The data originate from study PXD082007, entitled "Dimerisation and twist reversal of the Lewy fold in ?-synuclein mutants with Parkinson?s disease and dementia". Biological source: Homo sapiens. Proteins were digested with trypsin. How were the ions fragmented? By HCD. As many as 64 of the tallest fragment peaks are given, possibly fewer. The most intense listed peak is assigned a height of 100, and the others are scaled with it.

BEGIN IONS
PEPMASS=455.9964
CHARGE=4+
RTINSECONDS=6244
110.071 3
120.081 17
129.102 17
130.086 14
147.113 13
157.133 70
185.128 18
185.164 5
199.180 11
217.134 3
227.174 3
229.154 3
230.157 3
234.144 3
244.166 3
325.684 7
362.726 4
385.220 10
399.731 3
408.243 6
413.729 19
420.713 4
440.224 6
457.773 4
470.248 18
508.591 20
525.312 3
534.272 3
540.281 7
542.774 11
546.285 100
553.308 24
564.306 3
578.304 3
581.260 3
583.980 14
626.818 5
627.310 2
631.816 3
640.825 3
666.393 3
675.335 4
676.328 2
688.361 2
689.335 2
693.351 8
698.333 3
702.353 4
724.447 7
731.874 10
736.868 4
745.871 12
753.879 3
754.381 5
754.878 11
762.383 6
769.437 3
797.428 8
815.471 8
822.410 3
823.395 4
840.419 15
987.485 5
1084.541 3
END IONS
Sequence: ALIDRPAPFFERSSSK
ID confidence: 0.99
Also possible: nothing close
Formula: C82H129N23O24; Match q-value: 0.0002; Observed mass: 1819.956 Da
Assigned peaks: 147.113 = y1 | 234.144 = y2 | 564.306 = y5 | 693.351 = y6 | 840.419 = y7 | 420.713 = y7 2+ | 987.485 = y8 | 1084.541 = y9 | 542.774 = y9 2+ | 626.818 = y11 2+ | 470.248 = y12 3+ | 762.383 = y13 2+ | 508.591 = y13 3+ | 546.285 = y14 3+ | 583.980 = y15 3+ | 185.128 = b2 | 666.393 = b6 | 129.102 = y1-H2O | 130.086 = y1-NH3 | 675.335 = y6-H2O | 676.328 = y6-NH3 | 822.410 = y7-H2O | 823.395 = y7-NH3 | 157.133 = a2 | 199.180 = internal LI-CO | 227.174 = internal LI | 385.220 = internal IDR | 440.224 = internal DRPA | 120.081 = Imm-F